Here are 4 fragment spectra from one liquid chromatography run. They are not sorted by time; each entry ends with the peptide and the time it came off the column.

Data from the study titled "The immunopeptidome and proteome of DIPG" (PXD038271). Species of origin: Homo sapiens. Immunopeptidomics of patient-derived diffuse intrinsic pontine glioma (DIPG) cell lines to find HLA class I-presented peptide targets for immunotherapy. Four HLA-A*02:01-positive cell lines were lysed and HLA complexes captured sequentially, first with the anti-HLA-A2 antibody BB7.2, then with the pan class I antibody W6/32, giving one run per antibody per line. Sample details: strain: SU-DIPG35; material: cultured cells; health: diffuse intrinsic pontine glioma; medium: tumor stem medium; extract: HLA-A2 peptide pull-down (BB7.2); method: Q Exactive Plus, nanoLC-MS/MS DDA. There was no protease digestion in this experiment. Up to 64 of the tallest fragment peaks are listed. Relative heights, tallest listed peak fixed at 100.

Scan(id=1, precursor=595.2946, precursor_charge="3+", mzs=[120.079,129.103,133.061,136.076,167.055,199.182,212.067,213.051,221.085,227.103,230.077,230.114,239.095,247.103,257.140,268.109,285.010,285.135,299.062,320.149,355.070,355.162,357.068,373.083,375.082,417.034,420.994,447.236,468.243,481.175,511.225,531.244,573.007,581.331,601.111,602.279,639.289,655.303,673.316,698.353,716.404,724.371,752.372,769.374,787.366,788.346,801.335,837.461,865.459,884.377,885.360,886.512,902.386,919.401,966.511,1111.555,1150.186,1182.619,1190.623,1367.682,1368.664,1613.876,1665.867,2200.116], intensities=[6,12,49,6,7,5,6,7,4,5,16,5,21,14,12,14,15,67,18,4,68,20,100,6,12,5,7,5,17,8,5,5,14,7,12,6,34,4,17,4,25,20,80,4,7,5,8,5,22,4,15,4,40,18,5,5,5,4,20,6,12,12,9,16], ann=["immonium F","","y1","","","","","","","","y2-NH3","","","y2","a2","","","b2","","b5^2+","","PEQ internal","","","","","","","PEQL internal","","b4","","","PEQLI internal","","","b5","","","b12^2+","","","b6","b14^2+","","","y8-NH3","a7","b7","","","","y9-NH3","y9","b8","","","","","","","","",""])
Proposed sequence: FHPEQLITGKEDAANN 0.99
RT (min): 44.0

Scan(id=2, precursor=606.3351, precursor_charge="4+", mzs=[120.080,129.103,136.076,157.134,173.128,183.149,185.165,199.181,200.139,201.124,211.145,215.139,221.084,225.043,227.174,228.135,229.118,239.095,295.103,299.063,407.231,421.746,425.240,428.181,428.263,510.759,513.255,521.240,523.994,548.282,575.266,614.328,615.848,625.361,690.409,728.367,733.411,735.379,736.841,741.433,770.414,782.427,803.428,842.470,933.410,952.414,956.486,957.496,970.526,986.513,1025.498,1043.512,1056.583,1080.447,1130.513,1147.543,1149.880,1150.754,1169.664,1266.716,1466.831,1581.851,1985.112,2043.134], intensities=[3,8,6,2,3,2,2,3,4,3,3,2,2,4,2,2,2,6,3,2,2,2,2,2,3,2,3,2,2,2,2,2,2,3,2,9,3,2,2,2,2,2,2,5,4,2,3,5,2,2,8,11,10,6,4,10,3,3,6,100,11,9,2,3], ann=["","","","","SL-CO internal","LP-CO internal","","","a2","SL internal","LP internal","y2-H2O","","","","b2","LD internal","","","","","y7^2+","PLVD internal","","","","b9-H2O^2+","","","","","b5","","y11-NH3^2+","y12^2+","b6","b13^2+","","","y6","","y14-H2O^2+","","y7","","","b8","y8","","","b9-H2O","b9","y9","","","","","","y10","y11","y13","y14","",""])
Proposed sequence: NLRETNLDSLPLVDTHSKRTL 0.99
RT (min): 49.3

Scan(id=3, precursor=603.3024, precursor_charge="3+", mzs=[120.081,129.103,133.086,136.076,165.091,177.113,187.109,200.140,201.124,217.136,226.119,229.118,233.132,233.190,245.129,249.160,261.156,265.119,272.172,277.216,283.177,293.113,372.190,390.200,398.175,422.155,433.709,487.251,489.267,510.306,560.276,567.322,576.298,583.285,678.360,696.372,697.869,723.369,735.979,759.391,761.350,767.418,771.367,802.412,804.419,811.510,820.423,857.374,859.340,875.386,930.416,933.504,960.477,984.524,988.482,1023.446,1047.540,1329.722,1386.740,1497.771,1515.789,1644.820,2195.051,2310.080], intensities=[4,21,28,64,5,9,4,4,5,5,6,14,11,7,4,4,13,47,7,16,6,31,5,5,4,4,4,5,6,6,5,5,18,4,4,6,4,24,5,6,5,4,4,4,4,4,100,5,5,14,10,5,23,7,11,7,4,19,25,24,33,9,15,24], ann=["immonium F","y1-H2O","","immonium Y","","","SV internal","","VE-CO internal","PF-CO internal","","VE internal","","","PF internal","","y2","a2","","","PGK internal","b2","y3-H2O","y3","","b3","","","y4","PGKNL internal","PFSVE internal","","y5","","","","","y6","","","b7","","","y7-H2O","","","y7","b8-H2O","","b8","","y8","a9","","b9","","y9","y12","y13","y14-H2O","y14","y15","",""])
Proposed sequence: YEEGPGKNLPFSVENK 0.99
RT (min): 44.2

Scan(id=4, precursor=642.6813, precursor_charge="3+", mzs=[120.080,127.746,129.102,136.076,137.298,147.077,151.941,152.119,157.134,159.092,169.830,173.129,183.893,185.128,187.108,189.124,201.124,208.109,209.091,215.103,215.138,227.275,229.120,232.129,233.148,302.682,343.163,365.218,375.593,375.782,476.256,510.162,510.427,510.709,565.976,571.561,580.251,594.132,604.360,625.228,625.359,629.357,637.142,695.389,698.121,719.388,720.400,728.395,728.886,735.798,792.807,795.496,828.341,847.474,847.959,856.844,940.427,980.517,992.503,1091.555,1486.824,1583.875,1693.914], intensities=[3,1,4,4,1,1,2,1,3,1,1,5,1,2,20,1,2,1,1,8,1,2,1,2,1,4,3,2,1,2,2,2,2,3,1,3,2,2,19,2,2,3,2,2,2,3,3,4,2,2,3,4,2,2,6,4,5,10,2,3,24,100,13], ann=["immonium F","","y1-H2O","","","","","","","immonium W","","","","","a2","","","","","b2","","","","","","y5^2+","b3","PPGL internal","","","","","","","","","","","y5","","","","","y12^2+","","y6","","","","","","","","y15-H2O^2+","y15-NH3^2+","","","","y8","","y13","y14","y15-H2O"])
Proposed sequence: DVQPPGLKVWSDPFGRK 0.99
RT (min): 57.2